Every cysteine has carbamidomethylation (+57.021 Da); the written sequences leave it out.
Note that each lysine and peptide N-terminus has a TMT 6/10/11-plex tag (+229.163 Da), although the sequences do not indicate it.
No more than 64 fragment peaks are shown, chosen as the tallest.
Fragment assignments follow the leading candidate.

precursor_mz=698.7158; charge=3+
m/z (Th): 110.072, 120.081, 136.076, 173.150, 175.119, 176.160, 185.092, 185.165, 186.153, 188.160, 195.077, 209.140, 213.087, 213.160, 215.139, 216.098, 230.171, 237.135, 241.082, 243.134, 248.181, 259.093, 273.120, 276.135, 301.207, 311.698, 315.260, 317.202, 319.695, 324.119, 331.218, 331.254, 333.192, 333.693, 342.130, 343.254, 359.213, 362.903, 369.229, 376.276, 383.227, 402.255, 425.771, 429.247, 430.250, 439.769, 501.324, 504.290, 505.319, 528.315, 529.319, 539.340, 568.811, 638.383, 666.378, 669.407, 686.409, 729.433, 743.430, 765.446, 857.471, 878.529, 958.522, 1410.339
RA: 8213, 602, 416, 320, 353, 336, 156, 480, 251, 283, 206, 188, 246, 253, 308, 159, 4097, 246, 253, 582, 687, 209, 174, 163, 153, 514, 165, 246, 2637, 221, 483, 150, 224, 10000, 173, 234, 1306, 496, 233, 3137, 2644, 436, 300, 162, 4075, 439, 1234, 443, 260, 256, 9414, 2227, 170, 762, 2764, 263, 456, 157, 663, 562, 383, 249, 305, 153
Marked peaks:
333.69 b4++
529.32 b3
110.07 imm H
230.17 cleaved tag
430.25 b2
376.28 y1
666.38 b4
383.23 b5++
539.34 y2
359.21 b1
501.32 a3
638.38 a4
743.43 y4
120.08 imm F
243.13 internal-IE
765.45 b5
331.22 a1
185.17 internal-VI-CO
686.41 y3
504.29 b7++
439.77 b6++
402.26 a2
136.08 imm Y
857.47 y5
215.14 internal-IE-CO
958.52 y6
241.08 internal-EE-H2O
213.16 internal-VI
878.53 b6
237.14 internal-VH
259.09 internal-EE
209.14 internal-VH-CO
273.12 internal-TNG
568.81 b8++
216.10 internal-TN
First choice: EAVHVIEETNGFYK
Probability correct: 0.99
Next best: none
PTMs: only the fixed ones
Formula: C90[13C]8H150N20[15N]2O28
Calculated monoisotopic mass: 2093.1199 Da
Precursor mass error: +2.7 ppm
Cleavages seen: 13 of 13
Precursor neutral mass: 2093.126 Da
Order taken from the database: none

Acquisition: Source organism: Emiliania huxleyi. The proteins had been digested by trypsin. Measured on Q Exactive HF (HCD).